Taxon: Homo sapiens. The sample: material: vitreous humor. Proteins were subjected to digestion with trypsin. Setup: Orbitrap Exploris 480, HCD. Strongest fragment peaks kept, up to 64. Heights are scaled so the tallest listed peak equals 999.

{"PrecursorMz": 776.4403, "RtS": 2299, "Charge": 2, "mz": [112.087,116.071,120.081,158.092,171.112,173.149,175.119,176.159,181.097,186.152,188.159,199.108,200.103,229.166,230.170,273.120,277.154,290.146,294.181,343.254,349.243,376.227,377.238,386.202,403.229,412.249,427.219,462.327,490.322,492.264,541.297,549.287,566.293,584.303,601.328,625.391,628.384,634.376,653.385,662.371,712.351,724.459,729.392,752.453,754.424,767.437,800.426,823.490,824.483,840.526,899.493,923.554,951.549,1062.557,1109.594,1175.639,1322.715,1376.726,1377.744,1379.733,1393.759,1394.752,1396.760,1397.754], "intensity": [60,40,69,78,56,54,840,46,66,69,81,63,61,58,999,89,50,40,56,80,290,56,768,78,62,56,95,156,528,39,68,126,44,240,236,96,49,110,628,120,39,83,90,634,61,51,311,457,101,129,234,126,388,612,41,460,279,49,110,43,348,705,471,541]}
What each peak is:
- 175.119: y1 +R
- 290.146: y2 +D
- 403.229: y3 +L
- 601.328: y5 +PT
- 729.392: y6 +Q
- 800.426: y7 +A
- 899.493: y8 +V
- 1062.557: y9 +Y
- 1175.639: y10 +I
- 377.238: b1 +[+229.1629]-F
- 490.322: b2 +I
- 653.385: b3 +Y
- 752.453: b4 +V
- 823.490: b5 +A
- 951.549: b6 +Q
- 158.092: y1-NH3
- 273.120: y2-NH3
- 386.202: y3-NH3
- 584.303: y5-NH3
- 349.243: a1
- 462.327: a2
- 625.391: a3
- 724.459: a4
- 923.554: a6
- 767.437: p-H2O++
- 171.112: internal-VA
- 181.097: internal-PT-H2O
- 199.108: internal-PT
- 200.103: internal-AQ
- 277.154: internal-IY
- 427.219: internal-PTLD
- 112.087: imm(R-NH3)
- 120.081: imm(F)
- 230.170: cleaved tag
Top hit: [+229.1629]-FIYVAQPTLDR (prob. 0.99)
Elemental formula: C70[13C]4H115N16[15N]O19 | Bonds covered: 9 of 10 | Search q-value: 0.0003 | Protein match: Follistatin-related protein 5 (FSTL5, Q8N475) | Species: Homo sapiens | Residues the ladder does not order: P7-T8